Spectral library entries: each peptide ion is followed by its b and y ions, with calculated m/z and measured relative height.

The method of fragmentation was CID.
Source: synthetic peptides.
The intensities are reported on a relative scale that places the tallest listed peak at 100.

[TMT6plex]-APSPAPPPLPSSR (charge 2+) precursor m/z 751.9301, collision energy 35
301.2073 : 39% (b1)
377.2163 : 3% (y7++)
398.2601 : 1% (b2)
425.7427 : 13% (y8++)
446.2358 : 9% (y4)
485.2921 : 13% (b3)
509.7876 : 3% (y10++)
582.3448 : 1% (b4)
601.8300 : 4% (y12++)
653.3820 : 45% (b5)
656.3726 : 5% (y6)
850.4781 : 50% (y8)
921.5153 : 3% (y9)
1018.5680 : 21% (y10)
1057.6244 : 16% (b9)
1105.6000 : 4% (y11)
1202.6528 : 100% (y12)
1328.7412 : 3% (b12)

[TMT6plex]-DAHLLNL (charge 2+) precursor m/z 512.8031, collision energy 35
246.1448 : 7% (y2)
333.6923 : 28% (b4++)
345.1971 : 3% (b1)
359.2289 : 4% (y3)
390.2343 : 17% (b5++)
416.2343 : 3% (b2)
447.2558 : 100% (b6++)
472.3130 : 3% (y4)
553.2932 : 12% (b3)
666.3773 : 12% (b4)
680.4090 : 2% (y6)
779.4613 : 20% (b5)

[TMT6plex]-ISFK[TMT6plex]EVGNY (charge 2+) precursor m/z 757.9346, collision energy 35
343.2543 : 9% (b1)
430.2863 : 4% (b2)
467.8099 : 7% (b4++)
532.3312 : 48% (b5++)
577.3547 : 3% (b3)
581.8654 : 31% (b6++)
610.3762 : 17% (b7++)
667.3976 : 100% (b8++)
934.6126 : 2% (b4)
938.5145 : 6% (y6)
1063.6552 : 3% (b5)
1085.5829 : 6% (y7)
1162.7236 : 2% (b6)
1172.6149 : 28% (y8)
1219.7451 : 1% (b7)

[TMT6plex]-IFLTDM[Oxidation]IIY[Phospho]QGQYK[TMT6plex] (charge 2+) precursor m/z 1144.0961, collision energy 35
343.2543 : 4% (b1)
376.2757 : 6% (y1)
490.3227 : 8% (b2)
539.3391 : 7% (y2)
603.4067 : 9% (b3)
604.7993 : 2% (y7++)
667.3976 : 2% (y3)
704.4544 : 7% (b4)
724.4191 : 11% (y4)
819.4814 : 40% (b5)
852.4777 : 8% (y5)
899.4384 : 1% (y12++)
966.5168 : 6% (b6)
972.9726 : 2% (y13++)
1079.6008 : 26% (b7)
1095.5073 : 100% (y6)
1192.6849 : 10% (b8)
1208.5914 : 13% (y7)
1321.6754 : 7% (y8)
1435.7146 : 5% (b9)
1468.7108 : 18% (y9)
1563.7732 : 4% (b10)
1583.7378 : 4% (y10)
1620.7946 : 5% (b11)
1684.7855 : 5% (y11)
1748.8531 : 2% (b12)
1797.8695 : 3% (y12)
1911.9165 : 3% (b13)
1944.9380 : 5% (y13)

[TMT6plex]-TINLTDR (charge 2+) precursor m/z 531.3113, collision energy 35
175.1190 : 34% (y1)
290.1459 : 2% (y2)
331.2179 : 11% (b1)
391.1936 : 3% (y3)
444.3019 : 10% (b2)
504.2776 : 8% (y4)
558.3448 : 18% (b3)
618.3206 : 8% (y5)
671.4290 : 21% (b4)
731.4046 : 11% (y6)
772.4766 : 18% (b5)
887.5035 : 100% (b6)

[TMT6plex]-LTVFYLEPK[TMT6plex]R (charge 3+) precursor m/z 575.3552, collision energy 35
175.1190 : 8% (y1)
315.2184 : 100% (y3++)
343.2543 : 15% (b1)
379.7397 : 5% (y4++)
436.2818 : 8% (y5++)
444.3019 : 10% (b2)
517.8134 : 10% (y6++)
543.3704 : 26% (b3)
591.3477 : 10% (y7++)
629.4296 : 21% (y3)
640.8818 : 15% (y8++)
690.4388 : 51% (b4)
691.4057 : 95% (y9++)
758.4722 : 5% (y4)
775.4733 : 38% (b9++)
853.5021 : 49% (b5)
871.5563 : 5% (y5)
966.5862 : 15% (b6)
1034.6196 : 5% (y6)
1095.6288 : 36% (b7)
1181.6880 : 5% (y7)

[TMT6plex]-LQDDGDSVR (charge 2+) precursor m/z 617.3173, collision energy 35
175.1190 : 3% (y1)
274.1874 : 3% (y2)
343.2543 : 14% (b1)
361.2194 : 83% (y3)
471.3128 : 11% (b2)
476.2463 : 1% (y4)
533.2678 : 85% (y5)
586.3398 : 91% (b3)
648.2947 : 64% (y6)
701.3668 : 91% (b4)
758.3882 : 4% (b5)
763.3217 : 6% (y7)
873.4152 : 100% (b6)
891.3802 : 14% (y8)
960.4471 : 13% (b7)
1059.5156 : 11% (b8)

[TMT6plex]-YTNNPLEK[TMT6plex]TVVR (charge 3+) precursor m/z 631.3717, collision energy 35
274.1874 : 3% (y2)
373.2558 : 3% (y3)
393.2336 : 11% (b1)
416.2843 : 35% (y5++)
474.3035 : 9% (y4)
480.8056 : 5% (y6++)
494.2812 : 9% (b2)
537.3477 : 3% (y7++)
585.8740 : 42% (y8++)
608.3242 : 15% (b3)
642.8955 : 4% (y9++)
699.9169 : 11% (y10++)
709.9058 : 28% (b8++)
722.3671 : 56% (b4)
750.4408 : 39% (y11++)
760.4297 : 34% (b9++)
809.9639 : 52% (b10++)
819.4199 : 3% (b5)
831.5613 : 29% (y5)
859.4981 : 100% (b11++)
932.5039 : 4% (b6)
960.6039 : 11% (y6)
1061.5465 : 14% (b7)
1073.6880 : 3% (y7)
1170.7407 : 5% (y8)

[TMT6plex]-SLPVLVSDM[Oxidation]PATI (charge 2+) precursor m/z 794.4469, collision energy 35
233.1496 : 1% (y2)
317.2022 : 3% (b1)
401.2395 : 19% (y4)
430.2863 : 7% (b2)
527.3391 : 2% (b3)
548.2748 : 3% (y5)
626.4075 : 21% (b4)
663.3018 : 16% (y6)
739.4915 : 14% (b5)
750.3339 : 70% (y7)
838.5599 : 100% (b6)
849.4022 : 5% (y8)
925.5920 : 6% (b7)
962.4863 : 7% (y9)
1040.6189 : 6% (b8)
1158.6075 : 6% (y11)
1187.6543 : 43% (b9)
1271.6915 : 2% (y12)
1355.7443 : 2% (b11)